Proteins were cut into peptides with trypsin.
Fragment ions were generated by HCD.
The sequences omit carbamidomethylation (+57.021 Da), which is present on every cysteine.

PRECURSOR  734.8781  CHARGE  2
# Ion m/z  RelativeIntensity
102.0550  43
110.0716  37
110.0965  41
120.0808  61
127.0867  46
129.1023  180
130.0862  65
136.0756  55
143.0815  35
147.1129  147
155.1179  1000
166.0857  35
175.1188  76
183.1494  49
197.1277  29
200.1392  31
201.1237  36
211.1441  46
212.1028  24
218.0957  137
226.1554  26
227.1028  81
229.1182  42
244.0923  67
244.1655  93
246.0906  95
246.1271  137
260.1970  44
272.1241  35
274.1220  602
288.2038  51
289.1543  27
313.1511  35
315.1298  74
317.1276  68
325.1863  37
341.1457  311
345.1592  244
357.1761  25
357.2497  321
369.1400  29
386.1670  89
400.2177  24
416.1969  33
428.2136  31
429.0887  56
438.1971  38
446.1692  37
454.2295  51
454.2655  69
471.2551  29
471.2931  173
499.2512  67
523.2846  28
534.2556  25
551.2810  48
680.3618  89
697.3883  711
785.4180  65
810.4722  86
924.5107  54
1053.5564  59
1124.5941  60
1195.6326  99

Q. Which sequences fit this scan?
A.
* [+43.0058]-VMAAENIPENPLK | 99%

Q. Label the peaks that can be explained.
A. immonium E at 102.0550 | y1-H2O at 129.1023 | y1-NH3 at 130.0862 | b1 at 143.0815 | y1 at 147.1129 | internal IP-CO at 183.1494 | internal IP at 211.1441 | internal NP at 212.1028 | internal PE at 227.1028 | internal EN at 244.0923 | a2 at 246.1271 | y2 at 260.1970 | internal AAE at 272.1241 | b2 at 274.1220 | internal AEN at 315.1298 | internal NIP at 325.1863 | internal PEN at 341.1457 | b3 at 345.1592 | internal ENI at 357.1761 | y3 at 357.2497 | internal AAEN at 386.1670 | b4 at 416.1969 | internal AENI at 428.2136 | internal PENP at 438.1971 | internal ENIP at 454.2295 | y4-NH3 at 454.2655 | y4 at 471.2931 | internal PENPL at 551.2810 | y6-NH3 at 680.3618 | y6 at 697.3883 | y7 at 810.4722 | y8 at 924.5107 | y9 at 1053.5564 | y10 at 1124.5941 | y11 at 1195.6326

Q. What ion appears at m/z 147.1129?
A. Peak at m/z 147.1129, assigned y1: the last residue (K), charge 1+.

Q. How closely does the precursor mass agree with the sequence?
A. The deviation from the calculated m/z of 734.8769 is +1.7 ppm.